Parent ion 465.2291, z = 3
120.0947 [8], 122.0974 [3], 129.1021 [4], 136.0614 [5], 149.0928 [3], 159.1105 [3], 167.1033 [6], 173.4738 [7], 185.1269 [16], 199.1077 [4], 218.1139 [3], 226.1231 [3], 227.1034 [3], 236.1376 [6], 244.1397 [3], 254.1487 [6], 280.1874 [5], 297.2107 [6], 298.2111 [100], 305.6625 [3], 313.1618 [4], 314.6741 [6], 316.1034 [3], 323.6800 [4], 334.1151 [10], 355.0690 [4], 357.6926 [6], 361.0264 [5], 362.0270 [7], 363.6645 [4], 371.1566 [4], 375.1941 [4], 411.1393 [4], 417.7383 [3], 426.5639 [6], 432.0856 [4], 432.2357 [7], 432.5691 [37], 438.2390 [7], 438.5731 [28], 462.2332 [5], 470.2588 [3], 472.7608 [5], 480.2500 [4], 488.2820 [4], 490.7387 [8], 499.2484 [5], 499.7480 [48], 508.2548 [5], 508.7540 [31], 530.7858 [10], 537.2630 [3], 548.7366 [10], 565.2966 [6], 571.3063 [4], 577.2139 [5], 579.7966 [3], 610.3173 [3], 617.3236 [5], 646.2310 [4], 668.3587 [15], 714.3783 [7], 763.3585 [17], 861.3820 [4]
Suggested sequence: R(+10.01)S(+79.97)PER(+10.01)PTGDLR(+10.01)
Match confidence: almost certain
Close rivals: nothing close
Modifications: a heavy SILAC label on R1, phosphorylation on S2, a heavy SILAC label on R5 and a heavy SILAC label on R11; Chemical formula: C34[13C]18H91N8[15N]12O21P; Theoretical neutral mass: 1392.6653 Da; Precursor mass error: +0.1 ppm; Source protein: Zinc finger CCCH domain-containing protein 13 (ZC3H13, Q5T200); Position in protein: 76-86; Taxon: Homo sapiens; Stretches of unproven order: R1-S2, P3-E4, G8-D9
Identified fragments:
* 185.13 = y1+
* 298.21 = y2+
* 470.26 = y4+
* 571.31 = y5+
* 668.36 = y6+
* 417.74 = y7++
* 530.79 = y9++
* 334.12 = b2+
* 363.66 = b5++
* 548.74 = b9++
* 565.30 = y10-H3PO4++
* 236.14 = b2-H3PO4+
* 316.10 = b2-H2O+
* 462.23 = b4-H3PO4+
* 314.67 = b5-H3PO4++
* 499.75 = b9-H3PO4++
* 432.57 = prec-H3PO4+++
* 199.11 = internal PT
* 227.10 = internal PE
* 371.16 = internal PTGD

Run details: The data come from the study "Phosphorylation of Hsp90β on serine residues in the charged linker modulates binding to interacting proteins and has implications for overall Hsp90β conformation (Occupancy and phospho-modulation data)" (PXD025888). Sampled organism(s): Homo sapiens. Human Hsp90β phosphorylation at two linker serines was measured in cultured cell lines by targeted mass spectrometry, and compared across stresses, drugs and cellular compartments. Wild type and a non-phosphorylatable double alanine mutant were also compared for interacting proteins. Instrument | Orbitrap Fusion.